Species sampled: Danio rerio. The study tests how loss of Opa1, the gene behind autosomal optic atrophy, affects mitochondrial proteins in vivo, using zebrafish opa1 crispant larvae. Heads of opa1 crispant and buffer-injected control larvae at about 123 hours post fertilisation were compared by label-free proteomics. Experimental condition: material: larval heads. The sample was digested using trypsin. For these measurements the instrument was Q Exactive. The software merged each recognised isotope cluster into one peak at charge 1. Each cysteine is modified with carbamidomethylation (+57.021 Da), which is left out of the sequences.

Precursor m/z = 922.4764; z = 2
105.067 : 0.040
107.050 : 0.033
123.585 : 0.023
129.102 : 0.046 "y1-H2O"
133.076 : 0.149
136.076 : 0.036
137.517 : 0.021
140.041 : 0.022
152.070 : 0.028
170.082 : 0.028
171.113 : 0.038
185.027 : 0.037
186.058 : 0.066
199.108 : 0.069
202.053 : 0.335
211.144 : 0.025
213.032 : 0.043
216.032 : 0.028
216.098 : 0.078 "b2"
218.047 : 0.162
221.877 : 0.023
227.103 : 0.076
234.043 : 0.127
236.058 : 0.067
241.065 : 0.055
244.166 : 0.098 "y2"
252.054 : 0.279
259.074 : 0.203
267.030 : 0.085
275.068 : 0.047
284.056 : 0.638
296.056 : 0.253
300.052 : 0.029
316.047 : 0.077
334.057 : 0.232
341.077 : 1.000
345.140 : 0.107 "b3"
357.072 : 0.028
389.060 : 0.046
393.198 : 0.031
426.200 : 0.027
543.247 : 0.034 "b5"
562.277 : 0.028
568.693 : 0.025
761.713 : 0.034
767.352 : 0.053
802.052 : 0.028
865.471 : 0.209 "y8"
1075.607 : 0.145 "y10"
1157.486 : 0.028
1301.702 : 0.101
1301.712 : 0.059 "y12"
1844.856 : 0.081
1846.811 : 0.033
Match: SQEPTPEPIPAQEPVPK (very likely, 90%)
PTMs: none; Formula: C82H130N20O28; Calculated monoisotopic mass: 1842.9363 Da; Mass error: +1.0 ppm; Intensity explained: 14%; Protein's organism: Danio rerio; Neutral mass: 1842.938 Da